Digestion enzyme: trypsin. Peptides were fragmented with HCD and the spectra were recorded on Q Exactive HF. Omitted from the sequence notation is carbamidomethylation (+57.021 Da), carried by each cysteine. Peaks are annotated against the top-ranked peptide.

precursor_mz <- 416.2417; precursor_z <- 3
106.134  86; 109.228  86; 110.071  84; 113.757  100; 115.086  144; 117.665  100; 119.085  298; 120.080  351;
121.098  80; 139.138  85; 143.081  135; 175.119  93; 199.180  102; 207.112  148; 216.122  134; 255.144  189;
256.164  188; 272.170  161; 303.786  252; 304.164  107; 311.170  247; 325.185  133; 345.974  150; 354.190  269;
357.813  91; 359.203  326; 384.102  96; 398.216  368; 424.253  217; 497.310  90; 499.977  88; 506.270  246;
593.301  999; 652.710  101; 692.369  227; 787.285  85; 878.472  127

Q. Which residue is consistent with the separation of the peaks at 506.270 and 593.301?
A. The separation is 87.031, consistent with serine (S) at residue mass 87.032.

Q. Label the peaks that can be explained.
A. 115.086 = a2, 120.080 = imm F, 143.081 = b2, 175.119 = y1, 255.144 = y2-NH3, 256.164 = b3, 272.170 = y2, 359.203 = y3, 506.270 = y4, 593.301 = y5, 692.369 = y6, 878.472 = y8

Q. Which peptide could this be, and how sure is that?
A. AAILSVVSFSPR (99%)

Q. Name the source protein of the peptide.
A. ZP domain-containing protein-like (LOC116286477, A0A6P8H8V9, Actinia tenebrosa), residues 148 to 159.